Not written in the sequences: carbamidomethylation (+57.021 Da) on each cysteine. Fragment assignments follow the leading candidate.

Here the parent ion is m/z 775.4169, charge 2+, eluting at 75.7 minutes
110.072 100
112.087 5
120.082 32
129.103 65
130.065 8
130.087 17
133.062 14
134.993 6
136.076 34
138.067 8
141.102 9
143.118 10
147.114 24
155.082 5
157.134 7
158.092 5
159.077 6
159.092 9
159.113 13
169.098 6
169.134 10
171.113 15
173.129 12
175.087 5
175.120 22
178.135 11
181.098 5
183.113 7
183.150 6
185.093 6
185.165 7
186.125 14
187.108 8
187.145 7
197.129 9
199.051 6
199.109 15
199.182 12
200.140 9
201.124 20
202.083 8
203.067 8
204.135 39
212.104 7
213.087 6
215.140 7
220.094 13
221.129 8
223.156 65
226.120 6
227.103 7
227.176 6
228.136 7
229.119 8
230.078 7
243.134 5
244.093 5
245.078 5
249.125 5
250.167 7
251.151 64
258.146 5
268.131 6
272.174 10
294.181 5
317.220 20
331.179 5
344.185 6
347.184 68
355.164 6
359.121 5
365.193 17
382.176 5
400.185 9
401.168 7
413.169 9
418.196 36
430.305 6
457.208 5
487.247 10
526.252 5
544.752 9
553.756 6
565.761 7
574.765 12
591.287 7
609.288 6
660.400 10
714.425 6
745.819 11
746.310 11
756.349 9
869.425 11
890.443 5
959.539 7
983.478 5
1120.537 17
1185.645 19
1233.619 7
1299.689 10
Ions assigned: 147.114 y1 +K | 204.135 y2 +G | 317.220 y3 +L | 430.305 y4 +I | 660.400 y6 +TE | 959.539 y9 +GEI | 1185.645 y11 +PE | 1299.689 y12 +N | 251.151 b2 +HL | 365.193 b3 +N | 591.287 b5 +PE | 890.443 b8 +GEI | 1120.537 b10 +TE | 1233.619 b11 +I | 129.103 y1-H2O | 130.087 y1-NH3 | 186.125 y2-H2O | 187.108 y2-NH3 | 347.184 b3-H2O | 487.247 b9-H2O^2 | 223.156 a2 | 344.185 internal EIT | 413.169 internal PEGE | 526.252 internal PEGEI | 110.072 immonium H
Best hit: HLNPEGEITEILGK (very high, 99%)
Theoretical neutral mass: 1548.8148 Da | Matched intensity: 48% | Cleavages seen: 8 of 13 | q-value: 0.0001 | Stretches of unproven order: H1-L2, P4-E5, G6-I8, T9-E10

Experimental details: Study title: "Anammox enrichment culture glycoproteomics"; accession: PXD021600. Organisms in this study: Candidatus Kuenenia stuttgartensis and Candidatus Brocadia sapporoensis. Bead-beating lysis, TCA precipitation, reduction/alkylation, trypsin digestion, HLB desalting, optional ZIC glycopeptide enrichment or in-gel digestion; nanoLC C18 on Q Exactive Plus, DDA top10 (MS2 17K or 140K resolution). Conditions of this sample: material: enrichment culture biomass. The proteins were cleaved with trypsin. The technique used to fragment the peptides was HCD.